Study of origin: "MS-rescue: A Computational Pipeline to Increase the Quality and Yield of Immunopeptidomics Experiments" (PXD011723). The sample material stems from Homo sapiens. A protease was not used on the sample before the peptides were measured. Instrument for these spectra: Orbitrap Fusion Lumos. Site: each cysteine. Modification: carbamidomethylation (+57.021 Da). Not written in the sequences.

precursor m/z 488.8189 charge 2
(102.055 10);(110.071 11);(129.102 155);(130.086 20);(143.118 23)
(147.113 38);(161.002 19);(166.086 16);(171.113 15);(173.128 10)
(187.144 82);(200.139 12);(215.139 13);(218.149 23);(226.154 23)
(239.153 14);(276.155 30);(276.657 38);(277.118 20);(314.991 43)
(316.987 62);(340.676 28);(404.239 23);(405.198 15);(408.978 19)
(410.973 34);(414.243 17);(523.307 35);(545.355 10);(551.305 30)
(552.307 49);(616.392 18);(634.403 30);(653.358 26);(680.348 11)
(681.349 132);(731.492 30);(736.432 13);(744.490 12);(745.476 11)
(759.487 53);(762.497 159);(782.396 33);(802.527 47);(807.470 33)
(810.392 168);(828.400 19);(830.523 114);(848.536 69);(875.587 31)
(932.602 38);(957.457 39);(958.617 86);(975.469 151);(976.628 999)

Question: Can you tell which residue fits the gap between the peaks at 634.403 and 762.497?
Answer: The interval measures 128.094 and matches lysine (K), residue mass 128.095.

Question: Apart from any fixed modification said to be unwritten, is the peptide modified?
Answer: No, there is none to report.

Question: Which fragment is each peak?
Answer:
y1 +K 147.113
y2 +A 218.149
y5 +RFL 634.403
y6 +K 762.497
y7 +I 875.587
b2 +TI 215.139
b6 759.487
b7 +A 830.523
y1-H2O 129.102
y1-NH3 130.086
y2-H2O 200.139
y6-NH3 745.476
a2 187.144
a6 731.492
a7 802.527
precursor 976.628

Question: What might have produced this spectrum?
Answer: TIKRFLAK
Assignment confidence: 99%
Lower-ranked matches: none

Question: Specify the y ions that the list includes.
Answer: y1, y2, y5, y6 and y7.